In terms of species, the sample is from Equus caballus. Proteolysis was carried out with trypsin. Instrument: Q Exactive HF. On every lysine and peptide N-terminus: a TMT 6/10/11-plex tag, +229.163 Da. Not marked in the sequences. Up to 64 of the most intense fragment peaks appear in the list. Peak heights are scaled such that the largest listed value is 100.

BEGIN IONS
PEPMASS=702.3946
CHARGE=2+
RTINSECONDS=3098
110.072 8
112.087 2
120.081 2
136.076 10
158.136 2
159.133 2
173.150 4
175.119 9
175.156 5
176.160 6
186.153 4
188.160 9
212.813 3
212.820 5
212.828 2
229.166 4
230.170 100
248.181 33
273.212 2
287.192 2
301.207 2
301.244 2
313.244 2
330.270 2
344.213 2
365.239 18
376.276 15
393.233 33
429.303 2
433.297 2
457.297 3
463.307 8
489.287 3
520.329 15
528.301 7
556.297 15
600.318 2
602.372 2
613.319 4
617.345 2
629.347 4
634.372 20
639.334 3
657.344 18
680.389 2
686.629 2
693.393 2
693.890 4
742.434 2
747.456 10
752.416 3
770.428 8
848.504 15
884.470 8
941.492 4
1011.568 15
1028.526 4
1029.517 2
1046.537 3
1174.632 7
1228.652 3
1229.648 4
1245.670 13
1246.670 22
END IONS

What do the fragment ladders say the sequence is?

The neutral mass of the precursor (m/z 702.3946, 2+) is 1402.775 Da.

The y series is read from the C-terminus and starts from water plus a proton (19.018):
y1 376.276: +357.258 = K(+229.16)
y2 463.307: +87.031 = S
y3 520.329: +57.022 = G
y4 634.372: +114.043 = N
y5 747.456: +113.084 = L/I
y6 848.504: +101.048 = T
y7 1011.568: +163.064 = Y
From: last y ion; to: whole peptide (MH+); difference: 392.21 = Y with the terminal +229.16

b ions read from the N-terminal end; the starting point is a proton (1.007):
b1 393.233: +392.226 = Y with the terminal +229.16
b2 556.297: +163.064 = Y
b3 657.344: +101.047 = T
b4 770.428: +113.084 = L/I
b5 884.470: +114.042 = N
b6 941.492: +57.022 = G
b7 1028.526: +87.034 = S
Difference between MH+ less water and the last b ion: 357.25 = K(+229.16)

The peptide comes out as YYTLNGSK, calculated mass 1402.786 Da. Telling L from I takes more than these masses.

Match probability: 99%
Assigned peaks:
230.170: tag ion
393.233: b1
634.372: y4
657.344: b3
365.239: a1
376.276: y1
520.329: y3
556.297: b2
1011.568: y7
848.504: y6
747.456: y5
136.076: immonium Y
884.470: b5
770.428: b4
463.307: y2
528.301: a2
629.347: a3
941.492: b6
1028.526: b7
693.890: precursor-NH3^2
752.416: b4-H2O
639.334: b3-H2O
693.393: precursor-H2O^2
617.345: y4-NH3
742.434: a4